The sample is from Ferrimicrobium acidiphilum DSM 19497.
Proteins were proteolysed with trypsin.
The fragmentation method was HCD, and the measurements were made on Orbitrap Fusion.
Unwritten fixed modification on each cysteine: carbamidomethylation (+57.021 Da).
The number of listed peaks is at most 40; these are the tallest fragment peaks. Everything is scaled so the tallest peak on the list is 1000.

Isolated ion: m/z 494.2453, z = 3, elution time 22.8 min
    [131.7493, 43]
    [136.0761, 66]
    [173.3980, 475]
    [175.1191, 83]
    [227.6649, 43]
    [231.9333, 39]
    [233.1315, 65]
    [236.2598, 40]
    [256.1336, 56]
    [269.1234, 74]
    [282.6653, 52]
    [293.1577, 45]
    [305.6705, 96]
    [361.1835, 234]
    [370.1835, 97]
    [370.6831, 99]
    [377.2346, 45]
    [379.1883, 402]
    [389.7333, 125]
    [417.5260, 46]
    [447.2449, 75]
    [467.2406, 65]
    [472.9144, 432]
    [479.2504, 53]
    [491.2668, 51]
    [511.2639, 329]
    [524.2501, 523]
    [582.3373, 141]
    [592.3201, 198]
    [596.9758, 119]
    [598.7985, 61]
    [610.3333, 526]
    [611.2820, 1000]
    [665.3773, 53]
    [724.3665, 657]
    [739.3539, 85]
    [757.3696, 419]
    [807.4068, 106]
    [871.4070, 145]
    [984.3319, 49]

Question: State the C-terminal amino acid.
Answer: Arginine, symbol R.

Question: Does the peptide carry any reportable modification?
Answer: Modified: yes (oxidation on M6).

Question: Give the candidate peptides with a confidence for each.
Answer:
1) ERPQVM[Oxidation]ISYGER (0.99)

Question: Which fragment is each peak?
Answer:
imm. Y: 136.0761
y1: 175.1191
b4 2+: 256.1336
b2-NH3: 269.1234
b5 2+: 305.6705
y3: 361.1835
b6-H2O 2+: 370.1835
b6 2+: 379.1883
precursor-CH4SO 3+: 472.9144
b8 2+: 479.2504
b4: 511.2639
y4: 524.2501
a5: 582.3373
b5-H2O: 592.3201
b5: 610.3333
y5: 611.2820
y6: 724.3665
b6-H2O: 739.3539
b6: 757.3696
y7-CH4SO: 807.4068
y7: 871.4070

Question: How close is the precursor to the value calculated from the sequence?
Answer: With a calculated m/z of 494.2453, the error comes to 0.0 ppm.

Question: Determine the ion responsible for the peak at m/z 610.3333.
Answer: m/z 610.3333 is due to b5, that is, the first 5 residues (ERPQV), charge 1+.

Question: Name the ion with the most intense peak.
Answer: m/z 611.2820 is identified as y5, representing the last 5 residues (SYGER), charge 1+.